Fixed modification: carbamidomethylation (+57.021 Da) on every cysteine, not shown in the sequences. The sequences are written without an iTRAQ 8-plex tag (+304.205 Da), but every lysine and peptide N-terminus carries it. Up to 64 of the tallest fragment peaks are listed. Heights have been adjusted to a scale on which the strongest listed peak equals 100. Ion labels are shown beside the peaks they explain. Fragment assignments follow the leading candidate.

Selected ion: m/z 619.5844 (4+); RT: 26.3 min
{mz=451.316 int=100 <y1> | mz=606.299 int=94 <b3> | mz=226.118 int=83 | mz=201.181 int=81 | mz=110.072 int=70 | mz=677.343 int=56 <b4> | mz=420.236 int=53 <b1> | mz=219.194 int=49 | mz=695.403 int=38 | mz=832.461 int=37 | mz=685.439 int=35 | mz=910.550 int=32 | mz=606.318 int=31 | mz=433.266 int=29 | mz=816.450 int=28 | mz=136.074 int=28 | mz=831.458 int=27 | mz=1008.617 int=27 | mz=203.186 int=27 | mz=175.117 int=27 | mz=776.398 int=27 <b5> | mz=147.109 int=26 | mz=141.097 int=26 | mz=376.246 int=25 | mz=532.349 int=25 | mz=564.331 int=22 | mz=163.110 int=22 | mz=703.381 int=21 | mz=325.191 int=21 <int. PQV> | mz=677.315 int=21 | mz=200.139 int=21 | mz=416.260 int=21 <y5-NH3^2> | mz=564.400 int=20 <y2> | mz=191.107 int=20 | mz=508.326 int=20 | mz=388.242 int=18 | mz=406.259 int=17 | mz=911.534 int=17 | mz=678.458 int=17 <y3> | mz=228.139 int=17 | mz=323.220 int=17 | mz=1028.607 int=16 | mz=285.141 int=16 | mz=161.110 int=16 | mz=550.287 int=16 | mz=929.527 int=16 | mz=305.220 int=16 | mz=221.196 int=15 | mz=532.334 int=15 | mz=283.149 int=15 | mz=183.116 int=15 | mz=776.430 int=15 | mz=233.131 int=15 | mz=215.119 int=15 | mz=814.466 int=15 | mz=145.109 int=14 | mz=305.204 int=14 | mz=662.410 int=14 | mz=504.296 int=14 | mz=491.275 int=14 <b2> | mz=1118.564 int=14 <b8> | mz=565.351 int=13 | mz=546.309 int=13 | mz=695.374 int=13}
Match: DADAVNLDPQVAGGAVNLK
Chance of being right: 99%
Next best: none in contention
Elemental formula: C93[13C]14H179N29[15N]2O35; Calculated monoisotopic mass: 2474.3590 Da; Precursor mass error: -20.4 ppm; Matched intensity: 25%; Cleavages seen: 9 of 18; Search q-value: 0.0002; Taxon: Arachis hypogaea; Precursor neutral mass: 2474.308 Da; Residues the ladder does not order: N6-D8, P9-V16

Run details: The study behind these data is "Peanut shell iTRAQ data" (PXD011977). Sampled organism(s): Arachis hypogaea. Experimental condition: run type: fraction series; material: shell; extract: high-pH reversed-phase peptide fraction; itraq channels: mixed treatment conditions. Digestion was done with trypsin. Instrument | TripleTOF 5600.